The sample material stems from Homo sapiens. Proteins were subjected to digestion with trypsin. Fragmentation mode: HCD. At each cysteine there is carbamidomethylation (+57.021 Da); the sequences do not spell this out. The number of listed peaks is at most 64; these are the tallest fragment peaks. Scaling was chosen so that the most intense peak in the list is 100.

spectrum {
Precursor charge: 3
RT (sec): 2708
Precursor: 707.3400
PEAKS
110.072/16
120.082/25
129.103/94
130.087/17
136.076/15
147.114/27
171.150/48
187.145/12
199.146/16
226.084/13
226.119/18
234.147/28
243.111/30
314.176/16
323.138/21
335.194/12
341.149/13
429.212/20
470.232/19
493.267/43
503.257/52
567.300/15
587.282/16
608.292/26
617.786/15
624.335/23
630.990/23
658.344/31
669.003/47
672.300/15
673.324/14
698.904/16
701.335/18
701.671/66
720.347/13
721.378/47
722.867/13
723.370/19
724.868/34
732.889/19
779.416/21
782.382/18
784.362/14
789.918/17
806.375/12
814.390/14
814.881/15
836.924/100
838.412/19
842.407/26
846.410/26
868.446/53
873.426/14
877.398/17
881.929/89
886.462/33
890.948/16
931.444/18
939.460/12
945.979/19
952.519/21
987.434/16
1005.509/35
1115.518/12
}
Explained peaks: 147.114 is y1 +K | 234.147 is y2 +S | 335.194 is y3 +T | 493.267 is y5 +AS | 608.292 is y6 +D | 721.378 is y7 +L | 868.446 is y8 +F | 1005.509 is y9 +H | 503.257 is y9^2 | 567.300 is y10^2 +K | 724.868 is y12^2 +WE | 782.382 is y13^2 +D | 846.410 is y14^2 +Q | 881.929 is y15^2 +A | 945.979 is y16^2 +K | 630.990 is y16^3 | 669.003 is y17^3 +N | 429.212 is b4 | 672.300 is b6 +QD | 987.434 is b8 +WE | 1115.518 is b9 +K | 814.390 is b13^2 | 129.103 is y1-H2O | 130.087 is y1-NH3 | 873.426 is y15-NH3^2 | 341.149 is b3-NH3 | 617.786 is b10-H2O^2 | 701.335 is prec-H2O^3 | 701.671 is prec-NH3^3 | 110.072 is Imm-H | 120.082 is Imm-F
Possible sequences:
1. DNKAQDWEKHFLDASTSK (99%)
Theoretical neutral mass: 2118.9970 Da; Intensity explained: 57%; From protein: Calreticulin-3 (CALR3, Q96L12); Position in protein: 222-239; Protein's organism: Homo sapiens; Precursor neutral mass: 2118.998 Da